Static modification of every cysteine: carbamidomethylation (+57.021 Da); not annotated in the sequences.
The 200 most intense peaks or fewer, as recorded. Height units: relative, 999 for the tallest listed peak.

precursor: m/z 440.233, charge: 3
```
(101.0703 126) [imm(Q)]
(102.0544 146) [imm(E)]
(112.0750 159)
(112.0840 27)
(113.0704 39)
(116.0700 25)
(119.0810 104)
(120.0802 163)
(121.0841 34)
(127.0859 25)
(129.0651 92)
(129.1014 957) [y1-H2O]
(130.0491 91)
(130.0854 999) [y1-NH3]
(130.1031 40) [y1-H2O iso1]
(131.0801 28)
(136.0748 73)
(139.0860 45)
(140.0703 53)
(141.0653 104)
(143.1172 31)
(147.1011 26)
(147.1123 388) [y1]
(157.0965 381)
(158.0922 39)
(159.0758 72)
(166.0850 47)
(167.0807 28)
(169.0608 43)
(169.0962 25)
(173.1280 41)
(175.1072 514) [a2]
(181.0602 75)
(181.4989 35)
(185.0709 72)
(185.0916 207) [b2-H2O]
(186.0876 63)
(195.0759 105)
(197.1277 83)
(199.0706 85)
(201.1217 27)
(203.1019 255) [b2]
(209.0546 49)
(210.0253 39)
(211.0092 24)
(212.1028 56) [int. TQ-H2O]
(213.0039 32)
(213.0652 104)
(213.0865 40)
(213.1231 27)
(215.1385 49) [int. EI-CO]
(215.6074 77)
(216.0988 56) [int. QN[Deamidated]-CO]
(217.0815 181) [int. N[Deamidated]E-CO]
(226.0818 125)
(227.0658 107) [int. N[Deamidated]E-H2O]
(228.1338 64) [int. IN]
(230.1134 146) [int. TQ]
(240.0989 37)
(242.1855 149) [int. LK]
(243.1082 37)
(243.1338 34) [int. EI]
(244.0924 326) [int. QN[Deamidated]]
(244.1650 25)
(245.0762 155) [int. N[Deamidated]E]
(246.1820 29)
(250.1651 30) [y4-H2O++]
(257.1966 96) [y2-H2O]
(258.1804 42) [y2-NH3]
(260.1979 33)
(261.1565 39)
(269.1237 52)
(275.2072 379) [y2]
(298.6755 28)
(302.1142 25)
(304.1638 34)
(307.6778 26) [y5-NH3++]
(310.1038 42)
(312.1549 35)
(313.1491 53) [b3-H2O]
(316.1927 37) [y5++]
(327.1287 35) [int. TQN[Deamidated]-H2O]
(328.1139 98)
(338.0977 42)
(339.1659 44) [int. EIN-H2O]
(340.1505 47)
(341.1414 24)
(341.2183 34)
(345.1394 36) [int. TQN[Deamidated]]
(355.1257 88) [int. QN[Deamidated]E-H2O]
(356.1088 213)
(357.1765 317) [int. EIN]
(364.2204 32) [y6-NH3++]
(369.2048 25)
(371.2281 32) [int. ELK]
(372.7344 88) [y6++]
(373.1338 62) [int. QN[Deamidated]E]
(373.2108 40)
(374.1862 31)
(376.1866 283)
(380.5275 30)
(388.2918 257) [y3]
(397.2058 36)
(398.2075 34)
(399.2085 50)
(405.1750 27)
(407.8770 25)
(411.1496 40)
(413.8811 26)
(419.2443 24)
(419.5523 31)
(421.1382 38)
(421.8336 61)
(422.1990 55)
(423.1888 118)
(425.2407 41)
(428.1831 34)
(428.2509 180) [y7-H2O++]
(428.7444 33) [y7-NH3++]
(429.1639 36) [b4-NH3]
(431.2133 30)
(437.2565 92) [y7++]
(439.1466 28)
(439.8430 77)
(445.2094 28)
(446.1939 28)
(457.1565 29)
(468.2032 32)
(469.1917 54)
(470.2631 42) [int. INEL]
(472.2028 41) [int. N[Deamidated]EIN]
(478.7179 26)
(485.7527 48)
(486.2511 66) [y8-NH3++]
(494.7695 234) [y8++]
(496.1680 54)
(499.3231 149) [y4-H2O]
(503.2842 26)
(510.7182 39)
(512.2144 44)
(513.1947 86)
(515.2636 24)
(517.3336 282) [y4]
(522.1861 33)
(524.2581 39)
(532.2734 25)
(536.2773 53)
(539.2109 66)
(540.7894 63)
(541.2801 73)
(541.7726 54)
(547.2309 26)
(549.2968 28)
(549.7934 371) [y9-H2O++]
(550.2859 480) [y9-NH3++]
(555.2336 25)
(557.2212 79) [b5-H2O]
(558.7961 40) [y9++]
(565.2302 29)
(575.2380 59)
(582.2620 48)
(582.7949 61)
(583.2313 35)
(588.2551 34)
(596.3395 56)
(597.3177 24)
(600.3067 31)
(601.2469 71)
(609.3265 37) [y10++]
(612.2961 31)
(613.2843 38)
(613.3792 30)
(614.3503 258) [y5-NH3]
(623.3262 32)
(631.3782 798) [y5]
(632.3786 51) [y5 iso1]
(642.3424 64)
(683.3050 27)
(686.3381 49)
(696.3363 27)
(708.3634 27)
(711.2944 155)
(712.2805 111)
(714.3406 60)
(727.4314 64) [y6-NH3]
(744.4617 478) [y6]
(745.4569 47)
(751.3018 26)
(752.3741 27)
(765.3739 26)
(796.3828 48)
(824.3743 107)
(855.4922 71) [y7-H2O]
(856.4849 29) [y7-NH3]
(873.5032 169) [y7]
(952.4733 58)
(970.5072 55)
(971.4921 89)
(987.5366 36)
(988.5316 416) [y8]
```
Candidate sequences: {"TTQN[Deamidated]EINELKK": 0.99}
PTMs: deamidation on N4 | Chemical formula: C55H95N15O22 | Bond coverage: 10 of 10 | From protein: Uncharacterized protein (KIW84_030090, A0A9D5AYX4) | Neutral mass: 1317.677 Da | Order not shown by the fragments: none

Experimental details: Sampled organism(s): Lathyrus oleraceus. Sample conditions: material: chloroplast membrane fraction; extract: sucrose gradient membrane fraction, in-gel tryptic digest. For digestion, trypsin was used. Instrument used: Orbitrap Eclipse.